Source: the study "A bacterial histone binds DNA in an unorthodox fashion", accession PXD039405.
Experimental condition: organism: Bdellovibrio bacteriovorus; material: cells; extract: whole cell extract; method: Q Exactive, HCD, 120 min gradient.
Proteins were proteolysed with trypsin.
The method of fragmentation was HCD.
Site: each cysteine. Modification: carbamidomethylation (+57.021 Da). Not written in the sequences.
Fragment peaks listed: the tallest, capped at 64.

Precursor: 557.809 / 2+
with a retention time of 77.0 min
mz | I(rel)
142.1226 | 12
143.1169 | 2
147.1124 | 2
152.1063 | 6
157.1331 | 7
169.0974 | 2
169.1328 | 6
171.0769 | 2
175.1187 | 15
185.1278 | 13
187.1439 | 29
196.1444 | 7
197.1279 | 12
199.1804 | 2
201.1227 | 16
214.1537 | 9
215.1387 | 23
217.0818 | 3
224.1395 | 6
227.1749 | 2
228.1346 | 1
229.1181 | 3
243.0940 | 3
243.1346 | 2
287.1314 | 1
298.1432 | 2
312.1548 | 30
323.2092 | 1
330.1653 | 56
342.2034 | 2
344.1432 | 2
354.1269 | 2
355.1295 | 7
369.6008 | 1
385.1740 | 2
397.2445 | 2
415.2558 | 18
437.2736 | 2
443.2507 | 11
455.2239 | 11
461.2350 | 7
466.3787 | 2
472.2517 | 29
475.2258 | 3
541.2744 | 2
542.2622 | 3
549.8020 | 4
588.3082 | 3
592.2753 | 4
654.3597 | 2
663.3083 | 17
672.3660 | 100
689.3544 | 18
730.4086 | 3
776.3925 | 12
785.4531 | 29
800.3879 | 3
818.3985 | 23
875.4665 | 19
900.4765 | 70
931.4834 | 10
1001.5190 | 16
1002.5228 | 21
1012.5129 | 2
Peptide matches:
1. LTDIISPAER	confident, 99%
Mods: none; Molecular formula: C48H83N13O17; Calculated mass: 1113.6030 Da; Explained intensity: 66%; Cleavages seen: 6 of 9
Fragment annotation: 169.0974 is internal PA, 175.1187 is y1, 187.1439 is a2, 197.1279 is b2-H2O, 199.1804 is internal II-CO, 201.1227 is internal IS, 215.1387 is b2, 217.0818 is internal TD, 227.1749 is internal II, 229.1181 is internal DI, 287.1314 is y2-NH3, 312.1548 is b3-H2O, 330.1653 is b3, 342.2034 is internal DII, 385.1740 is internal SPAE, 415.2558 is a4, 443.2507 is b4, 455.2239 is y4-NH3, 472.2517 is y4, 541.2744 is y5-H2O, 654.3597 is y6-H2O, 672.3660 is y6, 785.4531 is y7, 900.4765 is y8, 1001.5190 is y9
Probable second peptide in the scan: IAIETLNEGR, charge 2, m/z 558.31; its peaks: 185.1278 is b2, 475.2258 is y4, 588.3082 is y5, 689.3544 is y6, 818.3985 is y7, 931.4834 is y8, 1002.5228 is y9